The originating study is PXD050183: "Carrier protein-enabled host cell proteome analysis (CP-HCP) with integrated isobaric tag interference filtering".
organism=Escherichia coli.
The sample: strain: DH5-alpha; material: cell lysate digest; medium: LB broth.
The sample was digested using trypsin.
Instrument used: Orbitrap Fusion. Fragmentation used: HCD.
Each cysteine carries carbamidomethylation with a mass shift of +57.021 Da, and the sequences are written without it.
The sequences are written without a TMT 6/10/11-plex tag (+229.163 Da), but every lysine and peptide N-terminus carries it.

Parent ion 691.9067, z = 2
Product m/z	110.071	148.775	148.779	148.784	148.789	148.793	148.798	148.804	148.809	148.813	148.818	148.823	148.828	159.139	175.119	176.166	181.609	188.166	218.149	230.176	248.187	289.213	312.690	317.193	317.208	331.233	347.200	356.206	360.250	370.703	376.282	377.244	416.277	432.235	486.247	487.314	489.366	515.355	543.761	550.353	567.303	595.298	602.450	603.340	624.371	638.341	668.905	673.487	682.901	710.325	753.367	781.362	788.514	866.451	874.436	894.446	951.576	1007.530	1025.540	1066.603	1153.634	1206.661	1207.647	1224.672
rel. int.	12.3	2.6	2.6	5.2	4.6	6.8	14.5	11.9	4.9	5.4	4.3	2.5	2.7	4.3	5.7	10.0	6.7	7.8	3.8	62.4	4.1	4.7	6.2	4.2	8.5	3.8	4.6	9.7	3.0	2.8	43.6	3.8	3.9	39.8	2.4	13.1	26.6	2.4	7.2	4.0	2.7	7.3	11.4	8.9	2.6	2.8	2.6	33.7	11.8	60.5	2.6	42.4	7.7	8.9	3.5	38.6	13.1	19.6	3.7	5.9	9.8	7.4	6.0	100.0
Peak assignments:
mz,ion
376.282,y1
489.366,y2
602.450,y3
673.487,y4
788.514,y5
951.576,y6
1066.603,y7
317.208,b1
432.235,b2
595.298,b3
710.325,b4
781.362,b5
894.446,b6
1007.530,b7
289.213,a1
567.303,a3
753.367,a5
866.451,a6
682.901,precursor-H2O 2+
Possible identities: {"SDYDAIIK": "99%"}
Mods: only the fixed ones; Molecular formula: C57[13C]8H105N11[15N]2O19; Calculated mass: 1381.7859 Da; Precursor mass error: +9.4 ppm; Share of listed intensity explained: 49%; Bonds covered: 7 of 7; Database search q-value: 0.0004; From protein: Bifunctional purine biosynthesis protein PurH (purH, Q8X611); Neutral mass: 1381.799 Da; Order taken from the database: none